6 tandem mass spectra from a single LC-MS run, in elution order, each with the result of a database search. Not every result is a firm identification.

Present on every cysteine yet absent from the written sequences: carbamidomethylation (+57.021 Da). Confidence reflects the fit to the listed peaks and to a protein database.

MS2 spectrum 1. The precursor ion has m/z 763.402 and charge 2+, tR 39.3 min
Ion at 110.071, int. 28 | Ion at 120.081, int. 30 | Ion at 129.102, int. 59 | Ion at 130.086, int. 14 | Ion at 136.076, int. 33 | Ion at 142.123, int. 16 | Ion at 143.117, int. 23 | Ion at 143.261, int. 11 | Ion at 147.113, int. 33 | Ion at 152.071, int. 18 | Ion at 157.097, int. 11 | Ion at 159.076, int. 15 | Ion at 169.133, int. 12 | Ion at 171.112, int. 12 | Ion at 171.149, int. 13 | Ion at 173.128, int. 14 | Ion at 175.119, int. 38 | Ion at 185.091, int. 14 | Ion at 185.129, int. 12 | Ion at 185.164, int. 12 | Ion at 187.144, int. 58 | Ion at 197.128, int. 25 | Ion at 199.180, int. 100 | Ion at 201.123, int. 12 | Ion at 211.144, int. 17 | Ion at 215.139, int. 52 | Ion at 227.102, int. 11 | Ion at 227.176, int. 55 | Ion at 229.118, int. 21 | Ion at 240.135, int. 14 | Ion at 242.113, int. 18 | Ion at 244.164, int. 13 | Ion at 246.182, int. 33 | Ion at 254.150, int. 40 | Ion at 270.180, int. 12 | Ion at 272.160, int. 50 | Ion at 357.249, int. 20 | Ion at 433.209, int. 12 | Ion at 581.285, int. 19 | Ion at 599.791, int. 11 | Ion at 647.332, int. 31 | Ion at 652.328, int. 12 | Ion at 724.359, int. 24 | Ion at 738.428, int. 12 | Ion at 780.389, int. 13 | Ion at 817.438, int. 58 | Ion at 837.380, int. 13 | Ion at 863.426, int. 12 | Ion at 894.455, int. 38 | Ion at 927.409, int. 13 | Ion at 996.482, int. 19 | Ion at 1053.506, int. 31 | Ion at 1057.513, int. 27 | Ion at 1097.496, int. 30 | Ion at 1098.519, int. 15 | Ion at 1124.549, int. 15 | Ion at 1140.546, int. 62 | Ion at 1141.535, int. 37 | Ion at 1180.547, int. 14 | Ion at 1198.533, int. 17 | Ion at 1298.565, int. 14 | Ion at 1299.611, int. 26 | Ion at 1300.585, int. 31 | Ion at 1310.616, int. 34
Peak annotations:
m/z 147.113: y1 +K
m/z 246.182: y2 +V
m/z 581.285: y5 +GYD
m/z 652.328: y6 +A
m/z 780.389: y7 +Q
m/z 927.409: y8 +M(ox)
m/z 599.791: y11++ +TGL
m/z 1299.611: y12 +T
m/z 227.176: b2 +LL
m/z 129.102: y1-H2O
m/z 130.086: y1-NH3
m/z 863.426: y8-CH4SO
m/z 1180.547: y11-H2O
m/z 199.180: a2
m/z 254.150: internal-TGL-H2O
m/z 272.160: internal-TGL
m/z 136.076: imm. Y
Proposed peptide: LLTTGLM(ox)QAGYDVK
Posterior probability: 0.90

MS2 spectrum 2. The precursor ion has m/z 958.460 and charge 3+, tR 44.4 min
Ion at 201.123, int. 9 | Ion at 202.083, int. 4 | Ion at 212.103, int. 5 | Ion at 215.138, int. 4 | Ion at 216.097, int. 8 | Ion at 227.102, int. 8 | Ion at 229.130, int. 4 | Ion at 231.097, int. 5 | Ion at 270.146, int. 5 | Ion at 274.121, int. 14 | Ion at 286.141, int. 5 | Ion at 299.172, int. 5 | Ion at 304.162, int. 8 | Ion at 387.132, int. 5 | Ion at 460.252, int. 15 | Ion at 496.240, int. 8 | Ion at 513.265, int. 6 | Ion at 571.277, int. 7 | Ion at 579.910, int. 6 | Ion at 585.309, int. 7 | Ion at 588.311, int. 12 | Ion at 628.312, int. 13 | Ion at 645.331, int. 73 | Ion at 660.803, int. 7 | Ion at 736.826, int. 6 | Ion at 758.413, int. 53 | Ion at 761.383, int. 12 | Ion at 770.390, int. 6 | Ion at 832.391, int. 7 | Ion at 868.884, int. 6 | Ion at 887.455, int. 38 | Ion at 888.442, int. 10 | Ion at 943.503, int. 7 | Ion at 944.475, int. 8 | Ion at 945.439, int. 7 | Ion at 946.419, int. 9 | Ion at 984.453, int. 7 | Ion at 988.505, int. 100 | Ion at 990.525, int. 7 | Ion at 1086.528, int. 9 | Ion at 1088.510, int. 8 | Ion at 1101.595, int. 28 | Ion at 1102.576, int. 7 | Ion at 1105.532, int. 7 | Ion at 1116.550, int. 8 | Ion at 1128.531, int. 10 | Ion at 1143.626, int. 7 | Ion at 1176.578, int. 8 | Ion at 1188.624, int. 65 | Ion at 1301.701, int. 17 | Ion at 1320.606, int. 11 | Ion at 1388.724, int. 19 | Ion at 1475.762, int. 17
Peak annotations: nothing assigned
Proposed peptide: none found

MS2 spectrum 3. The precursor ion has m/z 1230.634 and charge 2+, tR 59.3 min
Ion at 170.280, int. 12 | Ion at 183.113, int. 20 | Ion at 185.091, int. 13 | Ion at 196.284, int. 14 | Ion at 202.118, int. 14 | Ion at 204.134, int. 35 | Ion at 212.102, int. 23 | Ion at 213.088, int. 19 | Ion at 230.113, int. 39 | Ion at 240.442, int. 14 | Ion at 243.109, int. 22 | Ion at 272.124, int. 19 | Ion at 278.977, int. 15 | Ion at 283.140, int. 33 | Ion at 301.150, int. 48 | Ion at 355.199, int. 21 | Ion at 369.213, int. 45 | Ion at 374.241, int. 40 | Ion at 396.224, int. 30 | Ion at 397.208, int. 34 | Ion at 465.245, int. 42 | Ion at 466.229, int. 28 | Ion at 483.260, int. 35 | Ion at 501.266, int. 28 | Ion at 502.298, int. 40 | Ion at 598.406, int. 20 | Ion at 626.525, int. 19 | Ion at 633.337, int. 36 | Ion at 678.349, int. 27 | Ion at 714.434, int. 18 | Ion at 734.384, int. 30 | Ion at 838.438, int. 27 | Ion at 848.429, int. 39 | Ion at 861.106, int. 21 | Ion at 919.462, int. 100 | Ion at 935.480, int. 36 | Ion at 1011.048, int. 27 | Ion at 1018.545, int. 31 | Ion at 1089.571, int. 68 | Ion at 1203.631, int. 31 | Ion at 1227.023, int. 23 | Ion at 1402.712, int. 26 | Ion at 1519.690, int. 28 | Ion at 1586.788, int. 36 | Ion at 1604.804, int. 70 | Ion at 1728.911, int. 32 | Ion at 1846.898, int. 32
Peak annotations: nothing assigned
Proposed peptide: no confident match

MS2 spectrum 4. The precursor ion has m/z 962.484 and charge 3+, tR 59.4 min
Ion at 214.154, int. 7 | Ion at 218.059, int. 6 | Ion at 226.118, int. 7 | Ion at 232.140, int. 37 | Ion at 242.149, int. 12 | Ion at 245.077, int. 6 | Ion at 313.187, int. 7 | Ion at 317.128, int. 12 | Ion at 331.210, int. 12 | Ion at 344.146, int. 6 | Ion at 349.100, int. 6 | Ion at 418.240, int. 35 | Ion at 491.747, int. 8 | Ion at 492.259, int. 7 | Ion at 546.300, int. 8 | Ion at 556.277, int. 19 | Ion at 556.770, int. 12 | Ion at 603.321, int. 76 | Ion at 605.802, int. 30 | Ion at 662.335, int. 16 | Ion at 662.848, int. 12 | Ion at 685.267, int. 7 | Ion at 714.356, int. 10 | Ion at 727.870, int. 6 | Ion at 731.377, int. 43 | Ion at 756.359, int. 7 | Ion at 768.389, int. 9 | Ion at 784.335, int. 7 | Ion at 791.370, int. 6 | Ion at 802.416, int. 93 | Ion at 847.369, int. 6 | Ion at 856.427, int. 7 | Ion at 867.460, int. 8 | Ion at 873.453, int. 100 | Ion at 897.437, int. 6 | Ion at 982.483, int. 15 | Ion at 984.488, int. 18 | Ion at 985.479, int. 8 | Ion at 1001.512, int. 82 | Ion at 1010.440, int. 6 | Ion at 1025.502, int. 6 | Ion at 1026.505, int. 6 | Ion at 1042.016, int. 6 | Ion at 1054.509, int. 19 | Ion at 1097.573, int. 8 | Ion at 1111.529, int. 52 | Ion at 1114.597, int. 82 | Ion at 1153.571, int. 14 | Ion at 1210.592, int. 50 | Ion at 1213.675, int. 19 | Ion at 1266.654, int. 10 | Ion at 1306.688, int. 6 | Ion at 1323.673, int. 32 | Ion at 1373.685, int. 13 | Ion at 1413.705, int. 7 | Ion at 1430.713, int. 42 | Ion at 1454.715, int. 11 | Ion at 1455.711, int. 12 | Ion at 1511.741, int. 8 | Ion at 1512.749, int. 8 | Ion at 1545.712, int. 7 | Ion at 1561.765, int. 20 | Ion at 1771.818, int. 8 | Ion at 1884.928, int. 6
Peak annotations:
m/z 232.140: y2 +GR
m/z 331.210: y3 +V
m/z 418.240: y4 +S
m/z 546.300: y5 +Q
m/z 603.321: y6 +G
m/z 731.377: y7 +Q
m/z 802.416: y8 +A
m/z 873.453: y9 +A
m/z 1001.512: y10 +Q
m/z 1114.597: y11 +L
m/z 1213.675: y12 +V
m/z 1373.685: y13 +C
m/z 1430.713: y14 +G
m/z 242.149: b3 +AGI
m/z 1455.711: b13
m/z 1771.818: b16 +GCV
m/z 1884.928: b17 +L
m/z 714.356: y7-NH3
m/z 856.427: y9-NH3
m/z 984.488: y10-NH3
m/z 492.259: y10-H2O++
m/z 1097.573: y11-NH3
m/z 1413.705: y14-NH3
m/z 214.154: a3
m/z 218.059: internal-GC
m/z 245.077: internal-ED
m/z 313.187: internal-LQA
m/z 317.128: internal-GCV
m/z 344.146: internal-EDV
m/z 685.267: internal-PEDVDE
Proposed peptide: AGIK(ac)PEDVDEVLM(ox)GCVLQAAQGQSVGR
Posterior probability: 0.90

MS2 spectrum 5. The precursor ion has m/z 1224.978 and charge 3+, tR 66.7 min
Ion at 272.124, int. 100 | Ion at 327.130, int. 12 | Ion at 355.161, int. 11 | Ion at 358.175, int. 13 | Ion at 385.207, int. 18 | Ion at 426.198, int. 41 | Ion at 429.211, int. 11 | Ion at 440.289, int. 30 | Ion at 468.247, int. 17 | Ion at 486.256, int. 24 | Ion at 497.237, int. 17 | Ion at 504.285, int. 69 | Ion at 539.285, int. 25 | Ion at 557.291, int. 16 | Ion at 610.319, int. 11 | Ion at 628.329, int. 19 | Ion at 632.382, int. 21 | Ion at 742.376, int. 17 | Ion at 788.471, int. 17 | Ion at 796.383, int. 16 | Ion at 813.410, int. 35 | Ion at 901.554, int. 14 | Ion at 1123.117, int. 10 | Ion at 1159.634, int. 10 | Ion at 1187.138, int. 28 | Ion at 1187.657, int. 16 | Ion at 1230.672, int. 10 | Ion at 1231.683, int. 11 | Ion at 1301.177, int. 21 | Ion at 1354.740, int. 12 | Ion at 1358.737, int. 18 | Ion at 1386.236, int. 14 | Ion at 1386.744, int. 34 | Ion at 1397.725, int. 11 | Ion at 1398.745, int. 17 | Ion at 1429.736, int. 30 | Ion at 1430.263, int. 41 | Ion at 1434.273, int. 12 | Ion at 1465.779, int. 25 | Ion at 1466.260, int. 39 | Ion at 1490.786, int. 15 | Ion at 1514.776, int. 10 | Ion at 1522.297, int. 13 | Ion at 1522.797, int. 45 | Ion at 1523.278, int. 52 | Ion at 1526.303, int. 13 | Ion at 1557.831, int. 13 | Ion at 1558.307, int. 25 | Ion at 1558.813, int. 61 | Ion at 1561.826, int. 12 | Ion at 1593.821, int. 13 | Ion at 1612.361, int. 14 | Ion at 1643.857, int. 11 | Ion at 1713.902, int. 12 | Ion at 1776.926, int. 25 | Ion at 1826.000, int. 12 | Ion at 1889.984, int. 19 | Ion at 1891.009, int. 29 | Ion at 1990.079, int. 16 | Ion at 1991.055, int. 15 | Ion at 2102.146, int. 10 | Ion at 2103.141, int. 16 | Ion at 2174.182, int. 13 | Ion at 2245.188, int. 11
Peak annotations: nothing assigned
Proposed peptide: unidentified

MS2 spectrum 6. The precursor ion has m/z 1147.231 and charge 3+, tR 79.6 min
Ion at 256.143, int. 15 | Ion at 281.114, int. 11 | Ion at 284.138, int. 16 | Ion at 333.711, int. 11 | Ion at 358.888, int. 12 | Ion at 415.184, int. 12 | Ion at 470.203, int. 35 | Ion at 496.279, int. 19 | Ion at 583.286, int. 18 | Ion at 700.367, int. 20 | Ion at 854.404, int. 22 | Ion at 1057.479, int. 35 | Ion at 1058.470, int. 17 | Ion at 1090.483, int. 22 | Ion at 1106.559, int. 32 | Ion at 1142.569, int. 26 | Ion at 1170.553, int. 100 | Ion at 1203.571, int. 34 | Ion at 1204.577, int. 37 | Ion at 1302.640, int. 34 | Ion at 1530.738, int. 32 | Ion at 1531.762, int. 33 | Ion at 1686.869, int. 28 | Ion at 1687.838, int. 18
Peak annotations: nothing assigned
Proposed peptide: not identified

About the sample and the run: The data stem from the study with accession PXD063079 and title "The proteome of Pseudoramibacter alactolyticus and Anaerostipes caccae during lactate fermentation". The study covers Anaerostipes caccae and Pseudoramibacter alactolyticus. Experimental condition: material: cells; time: mid-exponential phase. Protease used: trypsin. The spectra come from Q Exactive, and fragmentation was by HCD.